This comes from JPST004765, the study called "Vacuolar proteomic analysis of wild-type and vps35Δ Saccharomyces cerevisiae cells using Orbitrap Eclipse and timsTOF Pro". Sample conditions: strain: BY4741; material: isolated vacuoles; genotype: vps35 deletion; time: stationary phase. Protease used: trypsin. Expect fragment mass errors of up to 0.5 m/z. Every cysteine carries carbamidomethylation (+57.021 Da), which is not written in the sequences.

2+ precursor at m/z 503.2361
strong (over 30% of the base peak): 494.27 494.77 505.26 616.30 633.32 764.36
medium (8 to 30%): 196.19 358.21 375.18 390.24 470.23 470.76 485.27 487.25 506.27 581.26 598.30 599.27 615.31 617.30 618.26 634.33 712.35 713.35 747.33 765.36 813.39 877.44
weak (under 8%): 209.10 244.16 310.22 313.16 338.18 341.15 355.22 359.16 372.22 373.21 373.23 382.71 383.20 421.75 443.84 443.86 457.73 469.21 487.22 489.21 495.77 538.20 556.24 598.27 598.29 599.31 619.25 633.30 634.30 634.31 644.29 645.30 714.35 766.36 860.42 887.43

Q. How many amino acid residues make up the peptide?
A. Peptide length = 8 residues.

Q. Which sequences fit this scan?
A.
1. QLMQDNEK	99%

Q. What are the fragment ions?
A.
355.22 → b3-H2O+
372.22 → y3-H2O+
382.71 → y6++
390.24 → y3+
487.25 → y4-H2O+
494.27 → parent-H2O++
505.26 → y4+
506.27 → y4+ isotope
598.30 → b5-H2O+
615.31 → y5-H2O+
616.30 → b5+
617.30 → b5+ isotope
633.32 → y5+
634.30 → y5+ isotope
712.35 → b6-H2O+
747.33 → y6-NH3+
764.36 → y6+
765.36 → y6+ isotope
860.42 → y7-NH3+
877.44 → y7+